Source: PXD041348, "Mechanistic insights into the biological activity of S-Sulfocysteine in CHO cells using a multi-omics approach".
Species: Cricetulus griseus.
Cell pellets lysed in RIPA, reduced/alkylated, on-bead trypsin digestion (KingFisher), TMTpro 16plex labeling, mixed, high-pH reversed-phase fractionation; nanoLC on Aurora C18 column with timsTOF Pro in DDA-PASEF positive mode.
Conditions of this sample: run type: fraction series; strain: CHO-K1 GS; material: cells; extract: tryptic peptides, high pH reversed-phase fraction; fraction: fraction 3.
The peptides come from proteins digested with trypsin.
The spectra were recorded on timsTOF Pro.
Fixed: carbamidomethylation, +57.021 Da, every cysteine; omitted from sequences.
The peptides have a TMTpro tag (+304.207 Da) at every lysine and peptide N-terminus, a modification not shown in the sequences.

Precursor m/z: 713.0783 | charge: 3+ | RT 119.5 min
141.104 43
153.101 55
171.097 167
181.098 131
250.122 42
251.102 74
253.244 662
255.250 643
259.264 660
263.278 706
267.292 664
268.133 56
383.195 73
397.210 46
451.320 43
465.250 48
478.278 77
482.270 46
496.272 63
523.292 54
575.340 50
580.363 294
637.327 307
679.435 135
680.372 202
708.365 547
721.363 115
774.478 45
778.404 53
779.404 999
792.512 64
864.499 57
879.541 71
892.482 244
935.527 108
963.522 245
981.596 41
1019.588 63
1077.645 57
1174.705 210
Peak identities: 451.320 is y1 +K, 580.363 is y2 +E, 679.435 is y3 +V, 792.512 is y4 +L, 879.541 is y5 +S, 1077.645 is y7 +PT, 1174.705 is y8 +P, 523.292 is b2 +SM, 637.327 is b4 +GG, 708.365 is b5 +A, 779.404 is b6 +A, 892.482 is b7 +I, 963.522 is b8 +A, 864.499 is y15-H2O^2, 680.372 is a5, 935.527 is a8, 496.272 is internal-PPTSL
Candidate sequences: {"SMGGAAIAPPTSLVEK": "high"}
Modified residues: only the fixed ones
Formula: C82[13C]14H163N19[15N]4O28S
Error: +1.0 ppm
Matched intensity: 45%
Residues whose order the peaks leave open: S1-M2, P10-T11